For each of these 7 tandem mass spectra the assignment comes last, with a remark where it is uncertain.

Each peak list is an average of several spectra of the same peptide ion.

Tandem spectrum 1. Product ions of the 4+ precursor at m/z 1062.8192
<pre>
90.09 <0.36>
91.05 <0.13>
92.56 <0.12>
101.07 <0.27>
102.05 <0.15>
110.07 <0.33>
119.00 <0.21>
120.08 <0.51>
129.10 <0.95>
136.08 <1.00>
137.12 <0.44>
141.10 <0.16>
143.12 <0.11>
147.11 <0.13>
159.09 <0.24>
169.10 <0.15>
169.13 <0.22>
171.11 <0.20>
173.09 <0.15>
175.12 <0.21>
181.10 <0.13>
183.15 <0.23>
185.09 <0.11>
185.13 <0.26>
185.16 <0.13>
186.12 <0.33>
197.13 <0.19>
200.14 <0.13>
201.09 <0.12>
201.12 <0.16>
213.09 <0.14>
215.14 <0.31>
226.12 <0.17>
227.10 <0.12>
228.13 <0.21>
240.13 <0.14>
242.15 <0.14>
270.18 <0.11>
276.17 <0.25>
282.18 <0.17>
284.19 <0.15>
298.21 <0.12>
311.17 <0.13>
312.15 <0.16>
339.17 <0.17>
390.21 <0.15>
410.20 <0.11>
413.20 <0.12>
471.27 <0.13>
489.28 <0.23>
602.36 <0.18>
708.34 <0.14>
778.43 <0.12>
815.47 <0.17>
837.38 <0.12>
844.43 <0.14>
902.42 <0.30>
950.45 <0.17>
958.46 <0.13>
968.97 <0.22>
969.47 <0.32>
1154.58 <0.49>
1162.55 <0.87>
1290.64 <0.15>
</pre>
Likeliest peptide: FGGKVINVINGKTDTLLEISVLPLDSYAKPDIEANYQGR (probable, 90%)
Peaks accounted for:
<pre>
90.09 <0.36> = n/a
91.05 <0.13> = n/a
92.56 <0.12> = n/a
101.07 <0.27> = immonium Q
102.05 <0.15> = immonium E
110.07 <0.33> = n/a
119.00 <0.21> = n/a
120.08 <0.51> = immonium F
129.10 <0.95> = n/a
136.08 <1.00> = immonium Y
137.12 <0.44> = n/a
141.10 <0.16> = n/a
143.12 <0.11> = n/a
147.11 <0.13> = n/a
159.09 <0.24> = n/a
169.10 <0.15> = n/a
169.13 <0.22> = n/a
171.11 <0.20> = n/a
173.09 <0.15> = n/a
175.12 <0.21> = y1+
181.10 <0.13> = n/a
183.15 <0.23> = n/a
185.09 <0.11> = n/a
185.13 <0.26> = n/a
185.16 <0.13> = n/a
186.12 <0.33> = n/a
197.13 <0.19> = n/a
200.14 <0.13> = n/a
201.09 <0.12> = n/a
201.12 <0.16> = n/a
213.09 <0.14> = n/a
215.14 <0.31> = n/a
226.12 <0.17> = n/a
227.10 <0.12> = n/a
228.13 <0.21> = n/a
240.13 <0.14> = n/a
242.15 <0.14> = n/a
270.18 <0.11> = n/a
276.17 <0.25> = n/a
282.18 <0.17> = n/a
284.19 <0.15> = n/a
298.21 <0.12> = n/a
311.17 <0.13> = n/a
312.15 <0.16> = n/a
339.17 <0.17> = n/a
390.21 <0.15> = b4+
410.20 <0.11> = n/a
413.20 <0.12> = PLDS internal
471.27 <0.13> = b5-H2O+
489.28 <0.23> = b5+
602.36 <0.18> = b6+
708.34 <0.14> = y6+
778.43 <0.12> = n/a
815.47 <0.17> = b8+
837.38 <0.12> = y7+
844.43 <0.14> = n/a
902.42 <0.30> = n/a
950.45 <0.17> = n/a
958.46 <0.13> = n/a
968.97 <0.22> = y17++
969.47 <0.32> = y17++ 13C
1154.58 <0.49> = n/a
1162.55 <0.87> = y10+
1290.64 <0.15> = y11+
</pre>

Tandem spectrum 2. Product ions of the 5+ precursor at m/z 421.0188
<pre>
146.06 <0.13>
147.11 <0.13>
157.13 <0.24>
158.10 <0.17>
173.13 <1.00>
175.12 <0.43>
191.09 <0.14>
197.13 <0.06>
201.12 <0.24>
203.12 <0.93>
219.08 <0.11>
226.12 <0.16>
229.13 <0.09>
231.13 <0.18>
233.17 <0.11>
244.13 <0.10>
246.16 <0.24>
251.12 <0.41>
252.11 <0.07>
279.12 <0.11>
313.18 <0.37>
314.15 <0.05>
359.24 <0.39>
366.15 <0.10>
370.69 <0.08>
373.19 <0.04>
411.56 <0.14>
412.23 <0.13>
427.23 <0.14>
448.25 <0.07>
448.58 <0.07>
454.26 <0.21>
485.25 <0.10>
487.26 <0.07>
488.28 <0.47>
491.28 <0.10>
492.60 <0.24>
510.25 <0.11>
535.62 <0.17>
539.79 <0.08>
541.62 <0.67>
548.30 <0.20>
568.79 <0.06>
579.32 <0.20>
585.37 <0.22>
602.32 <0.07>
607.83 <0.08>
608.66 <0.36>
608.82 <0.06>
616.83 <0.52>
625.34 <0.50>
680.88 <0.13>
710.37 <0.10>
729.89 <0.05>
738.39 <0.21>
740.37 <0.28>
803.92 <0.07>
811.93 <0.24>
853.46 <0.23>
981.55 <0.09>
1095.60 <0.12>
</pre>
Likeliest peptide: FMSLFDKHNKLDHEIAR (confident, 99%)
Peaks accounted for:
<pre>
146.06 <0.13> = n/a
147.11 <0.13> = n/a
157.13 <0.24> = n/a
158.10 <0.17> = y1-NH3+
173.13 <1.00> = SL-CO internal
175.12 <0.43> = y1+
191.09 <0.14> = MS-CO internal
197.13 <0.06> = n/a
201.12 <0.24> = SL internal
203.12 <0.93> = n/a
219.08 <0.11> = MS internal
226.12 <0.16> = n/a
229.13 <0.09> = y2-NH3+
231.13 <0.18> = n/a
233.17 <0.11> = n/a
244.13 <0.10> = DK internal
246.16 <0.24> = y2+
251.12 <0.41> = a2+
252.11 <0.07> = HN internal
279.12 <0.11> = b2+
313.18 <0.37> = y5++
314.15 <0.05> = n/a
359.24 <0.39> = y3+
366.15 <0.10> = b3+
370.69 <0.08> = y6++
373.19 <0.04> = n/a
411.56 <0.14> = y10+++
412.23 <0.13> = n/a
427.23 <0.14> = y7++
448.25 <0.07> = n/a
448.58 <0.07> = n/a
454.26 <0.21> = y11+++
485.25 <0.10> = n/a
487.26 <0.07> = n/a
488.28 <0.47> = y4+
491.28 <0.10> = y8++
492.60 <0.24> = y12+++
510.25 <0.11> = n/a
535.62 <0.17> = n/a
539.79 <0.08> = y9-NH3++
541.62 <0.67> = y13+++
548.30 <0.20> = y9++
568.79 <0.06> = n/a
579.32 <0.20> = y14+++
585.37 <0.22> = n/a
602.32 <0.07> = n/a
607.83 <0.08> = y10-H2O++
608.66 <0.36> = n/a
608.82 <0.06> = n/a
616.83 <0.52> = y10++
625.34 <0.50> = y5+
680.88 <0.13> = y11++
710.37 <0.10> = n/a
729.89 <0.05> = n/a
738.39 <0.21> = y12++
740.37 <0.28> = y6+
803.92 <0.07> = n/a
811.93 <0.24> = y13++
853.46 <0.23> = y7+
981.55 <0.09> = y8+
1095.60 <0.12> = y9+
</pre>

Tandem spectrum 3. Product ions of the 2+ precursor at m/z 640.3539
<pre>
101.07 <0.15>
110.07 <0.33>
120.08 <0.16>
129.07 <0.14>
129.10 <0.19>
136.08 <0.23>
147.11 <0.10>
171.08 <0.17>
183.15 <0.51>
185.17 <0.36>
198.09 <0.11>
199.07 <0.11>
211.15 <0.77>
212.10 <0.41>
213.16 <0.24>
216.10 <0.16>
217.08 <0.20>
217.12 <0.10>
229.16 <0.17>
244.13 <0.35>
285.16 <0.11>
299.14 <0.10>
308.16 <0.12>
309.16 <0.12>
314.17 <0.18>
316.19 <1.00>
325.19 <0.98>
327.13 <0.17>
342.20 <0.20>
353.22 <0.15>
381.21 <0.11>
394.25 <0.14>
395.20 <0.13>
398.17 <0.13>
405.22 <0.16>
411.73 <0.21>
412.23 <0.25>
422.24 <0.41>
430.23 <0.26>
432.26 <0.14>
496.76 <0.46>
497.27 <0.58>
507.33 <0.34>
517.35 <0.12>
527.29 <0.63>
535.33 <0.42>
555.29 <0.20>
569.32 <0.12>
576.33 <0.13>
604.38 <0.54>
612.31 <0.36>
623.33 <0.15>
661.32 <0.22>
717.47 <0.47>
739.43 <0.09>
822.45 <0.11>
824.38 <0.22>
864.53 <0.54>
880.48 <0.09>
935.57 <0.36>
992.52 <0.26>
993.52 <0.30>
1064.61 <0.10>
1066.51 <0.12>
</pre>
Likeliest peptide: GASEAFISTLRK (confident, 99%)
Peaks accounted for:
<pre>
101.07 <0.15> = a2+
110.07 <0.33> = n/a
120.08 <0.16> = immonium F
129.07 <0.14> = b2+
129.10 <0.19> = y1-H2O+
136.08 <0.23> = n/a
147.11 <0.10> = y1+
171.08 <0.17> = n/a
183.15 <0.51> = n/a
185.17 <0.36> = n/a
198.09 <0.11> = b3-H2O+
199.07 <0.11> = n/a
211.15 <0.77> = n/a
212.10 <0.41> = n/a
213.16 <0.24> = n/a
216.10 <0.16> = b3+
217.08 <0.20> = n/a
217.12 <0.10> = n/a
229.16 <0.17> = n/a
244.13 <0.35> = n/a
285.16 <0.11> = n/a
299.14 <0.10> = n/a
308.16 <0.12> = n/a
309.16 <0.12> = n/a
314.17 <0.18> = n/a
316.19 <1.00> = n/a
325.19 <0.98> = n/a
327.13 <0.17> = b4-H2O+
342.20 <0.20> = n/a
353.22 <0.15> = n/a
381.21 <0.11> = n/a
394.25 <0.14> = n/a
395.20 <0.13> = n/a
398.17 <0.13> = b5-H2O+
405.22 <0.16> = n/a
411.73 <0.21> = n/a
412.23 <0.25> = n/a
422.24 <0.41> = n/a
430.23 <0.26> = n/a
432.26 <0.14> = n/a
496.76 <0.46> = n/a
497.27 <0.58> = n/a
507.33 <0.34> = n/a
517.35 <0.12> = y4+
527.29 <0.63> = n/a
535.33 <0.42> = n/a
555.29 <0.20> = n/a
569.32 <0.12> = n/a
576.33 <0.13> = y10++
604.38 <0.54> = y5+
612.31 <0.36> = n/a
623.33 <0.15> = n/a
661.32 <0.22> = n/a
717.47 <0.47> = y6+
739.43 <0.09> = n/a
822.45 <0.11> = n/a
824.38 <0.22> = n/a
864.53 <0.54> = y7+
880.48 <0.09> = n/a
935.57 <0.36> = y8+
992.52 <0.26> = n/a
993.52 <0.30> = n/a
1064.61 <0.10> = y9+
1066.51 <0.12> = n/a
</pre>

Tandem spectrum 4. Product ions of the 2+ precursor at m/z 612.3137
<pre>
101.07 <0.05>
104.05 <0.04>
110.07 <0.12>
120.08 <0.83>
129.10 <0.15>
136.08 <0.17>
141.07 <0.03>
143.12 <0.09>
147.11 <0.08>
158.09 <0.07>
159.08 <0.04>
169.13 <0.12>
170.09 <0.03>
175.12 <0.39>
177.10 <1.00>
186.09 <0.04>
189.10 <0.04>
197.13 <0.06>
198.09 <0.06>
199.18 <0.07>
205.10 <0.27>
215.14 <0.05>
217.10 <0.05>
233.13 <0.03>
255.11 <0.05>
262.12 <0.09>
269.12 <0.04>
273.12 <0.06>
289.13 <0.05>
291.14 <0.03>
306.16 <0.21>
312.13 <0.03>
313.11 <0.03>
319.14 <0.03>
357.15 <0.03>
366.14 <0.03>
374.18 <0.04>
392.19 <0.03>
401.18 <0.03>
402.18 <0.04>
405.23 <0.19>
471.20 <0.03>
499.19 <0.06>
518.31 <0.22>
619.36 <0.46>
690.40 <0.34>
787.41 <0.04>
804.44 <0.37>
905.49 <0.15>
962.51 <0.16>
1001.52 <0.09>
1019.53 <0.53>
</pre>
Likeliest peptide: GFGGTNATLVMR (confident, 99%)
Peaks accounted for:
<pre>
101.07 <0.05> = n/a
104.05 <0.04> = immonium M
110.07 <0.12> = n/a
120.08 <0.83> = immonium F
129.10 <0.15> = n/a
136.08 <0.17> = n/a
141.07 <0.03> = GT-H2O internal
143.12 <0.09> = n/a
147.11 <0.08> = n/a
158.09 <0.07> = y1-NH3+
159.08 <0.04> = GT internal
169.13 <0.12> = n/a
170.09 <0.03> = n/a
175.12 <0.39> = y1+
177.10 <1.00> = a2+
186.09 <0.04> = NA internal
189.10 <0.04> = n/a
197.13 <0.06> = TL-H2O internal
198.09 <0.06> = n/a
199.18 <0.07> = n/a
205.10 <0.27> = b2+
215.14 <0.05> = TL internal
217.10 <0.05> = n/a
233.13 <0.03> = n/a
255.11 <0.05> = GTN-H2O internal
262.12 <0.09> = b3+
269.12 <0.04> = n/a
273.12 <0.06> = GTN internal
289.13 <0.05> = y2-NH3+
291.14 <0.03> = a4+
306.16 <0.21> = y2+
312.13 <0.03> = n/a
313.11 <0.03> = n/a
319.14 <0.03> = b4+
357.15 <0.03> = n/a
366.14 <0.03> = n/a
374.18 <0.04> = n/a
392.19 <0.03> = n/a
401.18 <0.03> = n/a
402.18 <0.04> = b5-H2O+
405.23 <0.19> = y3+
471.20 <0.03> = n/a
499.19 <0.06> = n/a
518.31 <0.22> = y4+
619.36 <0.46> = y5+
690.40 <0.34> = y6+
787.41 <0.04> = y7-NH3+
804.44 <0.37> = y7+
905.49 <0.15> = y8+
962.51 <0.16> = y9+
1001.52 <0.09> = y10-H2O+
1019.53 <0.53> = y10+
</pre>

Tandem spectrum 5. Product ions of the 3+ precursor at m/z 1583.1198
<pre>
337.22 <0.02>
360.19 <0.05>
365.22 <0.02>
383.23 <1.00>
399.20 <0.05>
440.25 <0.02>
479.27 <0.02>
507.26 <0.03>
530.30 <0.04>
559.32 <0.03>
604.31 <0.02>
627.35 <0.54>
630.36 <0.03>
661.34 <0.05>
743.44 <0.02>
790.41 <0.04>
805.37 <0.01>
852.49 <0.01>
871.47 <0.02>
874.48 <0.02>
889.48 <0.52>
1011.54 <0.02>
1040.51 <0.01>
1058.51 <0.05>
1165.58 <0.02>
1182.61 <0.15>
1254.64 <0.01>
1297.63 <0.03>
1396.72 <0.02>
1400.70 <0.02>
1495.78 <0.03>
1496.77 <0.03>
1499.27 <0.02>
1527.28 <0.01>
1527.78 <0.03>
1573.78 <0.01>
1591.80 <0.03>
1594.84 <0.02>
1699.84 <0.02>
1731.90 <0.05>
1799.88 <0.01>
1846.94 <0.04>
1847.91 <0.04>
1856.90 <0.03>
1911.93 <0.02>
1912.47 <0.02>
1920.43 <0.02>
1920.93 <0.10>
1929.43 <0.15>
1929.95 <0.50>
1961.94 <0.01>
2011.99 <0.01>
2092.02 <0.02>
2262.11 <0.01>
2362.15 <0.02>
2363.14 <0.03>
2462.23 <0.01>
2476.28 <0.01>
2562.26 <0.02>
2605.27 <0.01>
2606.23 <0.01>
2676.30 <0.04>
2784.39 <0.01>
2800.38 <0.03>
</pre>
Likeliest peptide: FLAETDQGPVPVEITAVEDDHVVVDGN[Deamidated]HM[Oxidation]LAGQN[Deamidated]LKFNVEVVAI (likely, 70%); or FLAETDQGPVPVEITAVEDDHVVVDGN[Deamidated]HM[Oxidation]LAGQNLKFN[Deamidated]VEVVAI (unlikely, 10%); or FLAETDQGPVPVEITAVEDDHVVVDGNHM[Oxidation]LAGQN[Deamidated]LKFN[Deamidated]VEVVAI (unlikely, 5%)
Peaks accounted for (top candidate):
<pre>
337.22 <0.02> = n/a
360.19 <0.05> = n/a
365.22 <0.02> = n/a
383.23 <1.00> = n/a
399.20 <0.05> = n/a
440.25 <0.02> = n/a
479.27 <0.02> = n/a
507.26 <0.03> = n/a
530.30 <0.04> = n/a
559.32 <0.03> = n/a
604.31 <0.02> = n/a
627.35 <0.54> = n/a
630.36 <0.03> = n/a
661.34 <0.05> = n/a
743.44 <0.02> = y7+
790.41 <0.04> = n/a
805.37 <0.01> = b7+
852.49 <0.01> = n/a
871.47 <0.02> = n/a
874.48 <0.02> = n/a
889.48 <0.52> = n/a
1011.54 <0.02> = n/a
1040.51 <0.01> = b10-H2O+
1058.51 <0.05> = b10+
1165.58 <0.02> = n/a
1182.61 <0.15> = n/a
1254.64 <0.01> = b12+
1297.63 <0.03> = n/a
1396.72 <0.02> = n/a
1400.70 <0.02> = n/a
1495.78 <0.03> = n/a
1496.77 <0.03> = b14+
1499.27 <0.02> = n/a
1527.28 <0.01> = n/a
1527.78 <0.03> = n/a
1573.78 <0.01> = n/a
1591.80 <0.03> = n/a
1594.84 <0.02> = n/a
1699.84 <0.02> = n/a
1731.90 <0.05> = n/a
1799.88 <0.01> = n/a
1846.94 <0.04> = n/a
1847.91 <0.04> = n/a
1856.90 <0.03> = b35-NH3++
1911.93 <0.02> = n/a
1912.47 <0.02> = n/a
1920.43 <0.02> = b36-H2O++
1920.93 <0.10> = b36-NH3++
1929.43 <0.15> = b36++
1929.95 <0.50> = b36++ 13C
1961.94 <0.01> = n/a
2011.99 <0.01> = b19+
2092.02 <0.02> = n/a
2262.11 <0.01> = n/a
2362.15 <0.02> = n/a
2363.14 <0.03> = b22+
2462.23 <0.01> = b23+
2476.28 <0.01> = n/a
2562.26 <0.02> = n/a
2605.27 <0.01> = n/a
2606.23 <0.01> = n/a
2676.30 <0.04> = b25+
2784.39 <0.01> = n/a
2800.38 <0.03> = n/a
</pre>

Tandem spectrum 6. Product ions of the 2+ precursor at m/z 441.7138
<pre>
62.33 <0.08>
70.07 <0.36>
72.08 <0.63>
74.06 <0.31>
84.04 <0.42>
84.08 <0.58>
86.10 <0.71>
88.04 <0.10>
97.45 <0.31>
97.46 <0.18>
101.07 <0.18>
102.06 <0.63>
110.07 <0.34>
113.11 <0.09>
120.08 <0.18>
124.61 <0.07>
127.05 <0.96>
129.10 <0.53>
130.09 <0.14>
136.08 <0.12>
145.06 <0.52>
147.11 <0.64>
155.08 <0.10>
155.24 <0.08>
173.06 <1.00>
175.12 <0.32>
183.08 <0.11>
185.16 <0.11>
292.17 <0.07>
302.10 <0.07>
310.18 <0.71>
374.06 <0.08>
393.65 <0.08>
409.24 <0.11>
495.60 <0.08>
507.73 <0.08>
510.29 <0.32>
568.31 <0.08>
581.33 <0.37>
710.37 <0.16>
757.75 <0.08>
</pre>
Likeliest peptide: GDEATVYK (confident, 99%)
Peaks accounted for:
<pre>
62.33 <0.08> = n/a
70.07 <0.36> = n/a
72.08 <0.63> = immonium V
74.06 <0.31> = immonium T
84.04 <0.42> = immonium E-H2O
84.08 <0.58> = immonium K-NH3
86.10 <0.71> = n/a
88.04 <0.10> = immonium D
97.45 <0.31> = n/a
97.46 <0.18> = n/a
101.07 <0.18> = n/a
102.06 <0.63> = immonium E
110.07 <0.34> = n/a
113.11 <0.09> = n/a
120.08 <0.18> = n/a
124.61 <0.07> = n/a
127.05 <0.96> = n/a
129.10 <0.53> = y1-H2O+
130.09 <0.14> = y1-NH3+
136.08 <0.12> = immonium Y
145.06 <0.52> = a2+
147.11 <0.64> = y1+
155.08 <0.10> = n/a
155.24 <0.08> = n/a
173.06 <1.00> = b2+
175.12 <0.32> = n/a
183.08 <0.11> = n/a
185.16 <0.11> = n/a
292.17 <0.07> = y2-H2O+
302.10 <0.07> = b3+
310.18 <0.71> = y2+
374.06 <0.08> = n/a
393.65 <0.08> = n/a
409.24 <0.11> = y3+
495.60 <0.08> = n/a
507.73 <0.08> = n/a
510.29 <0.32> = y4+
568.31 <0.08> = n/a
581.33 <0.37> = y5+
710.37 <0.16> = y6+
757.75 <0.08> = n/a
</pre>

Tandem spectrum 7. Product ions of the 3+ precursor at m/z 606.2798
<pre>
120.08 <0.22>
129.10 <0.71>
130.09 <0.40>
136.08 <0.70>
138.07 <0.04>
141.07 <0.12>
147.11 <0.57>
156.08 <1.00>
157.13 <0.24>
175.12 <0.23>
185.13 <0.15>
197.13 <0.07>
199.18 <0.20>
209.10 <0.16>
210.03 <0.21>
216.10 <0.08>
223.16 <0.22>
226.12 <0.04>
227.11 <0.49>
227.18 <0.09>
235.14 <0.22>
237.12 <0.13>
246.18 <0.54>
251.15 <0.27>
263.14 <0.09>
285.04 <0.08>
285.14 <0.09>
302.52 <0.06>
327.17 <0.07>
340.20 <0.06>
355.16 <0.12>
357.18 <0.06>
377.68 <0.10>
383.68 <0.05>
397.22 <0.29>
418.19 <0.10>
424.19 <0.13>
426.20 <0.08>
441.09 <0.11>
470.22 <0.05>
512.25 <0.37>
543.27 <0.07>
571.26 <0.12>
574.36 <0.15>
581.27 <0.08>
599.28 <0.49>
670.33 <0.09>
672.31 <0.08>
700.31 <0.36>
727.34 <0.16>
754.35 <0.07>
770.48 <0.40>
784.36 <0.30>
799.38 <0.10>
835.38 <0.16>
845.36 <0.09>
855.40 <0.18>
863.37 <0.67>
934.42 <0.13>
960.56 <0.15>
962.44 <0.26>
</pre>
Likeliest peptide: GGTAHFEYVAGGASN[Deamidated]GLAH (confident, 99%)
Peaks accounted for:
<pre>
120.08 <0.22> = immonium F
129.10 <0.71> = n/a
130.09 <0.40> = n/a
136.08 <0.70> = immonium Y
138.07 <0.04> = y1-H2O+
141.07 <0.12> = n/a
147.11 <0.57> = n/a
156.08 <1.00> = y1+
157.13 <0.24> = LA-CO internal
175.12 <0.23> = n/a
185.13 <0.15> = LA internal
197.13 <0.07> = n/a
199.18 <0.20> = n/a
209.10 <0.16> = y2-H2O+
210.03 <0.21> = n/a
216.10 <0.08> = b3+
223.16 <0.22> = n/a
226.12 <0.04> = n/a
227.11 <0.49> = y2+
227.18 <0.09> = n/a
235.14 <0.22> = YV-CO internal
237.12 <0.13> = n/a
246.18 <0.54> = n/a
251.15 <0.27> = n/a
263.14 <0.09> = YV internal
285.04 <0.08> = n/a
285.14 <0.09> = HF internal
302.52 <0.06> = n/a
327.17 <0.07> = n/a
340.20 <0.06> = y3+
355.16 <0.12> = y8-H2O++
357.18 <0.06> = N[Deamidated]GLA internal
377.68 <0.10> = n/a
383.68 <0.05> = y9-H2O++
397.22 <0.29> = y4+
418.19 <0.10> = n/a
424.19 <0.13> = b5+
426.20 <0.08> = n/a
441.09 <0.11> = n/a
470.22 <0.05> = n/a
512.25 <0.37> = y5+
543.27 <0.07> = a6+
571.26 <0.12> = b6+
574.36 <0.15> = n/a
581.27 <0.08> = y6-H2O+
599.28 <0.49> = y6+
670.33 <0.09> = n/a
672.31 <0.08> = a7+
700.31 <0.36> = b7+
727.34 <0.16> = y8+
754.35 <0.07> = n/a
770.48 <0.40> = n/a
784.36 <0.30> = y9+
799.38 <0.10> = n/a
835.38 <0.16> = a8+
845.36 <0.09> = b8-H2O+
855.40 <0.18> = y10+
863.37 <0.67> = b8+
934.42 <0.13> = n/a
960.56 <0.15> = n/a
962.44 <0.26> = b9+
</pre>

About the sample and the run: Species of origin: Escherichia coli. Acquired with HCD fragmentation.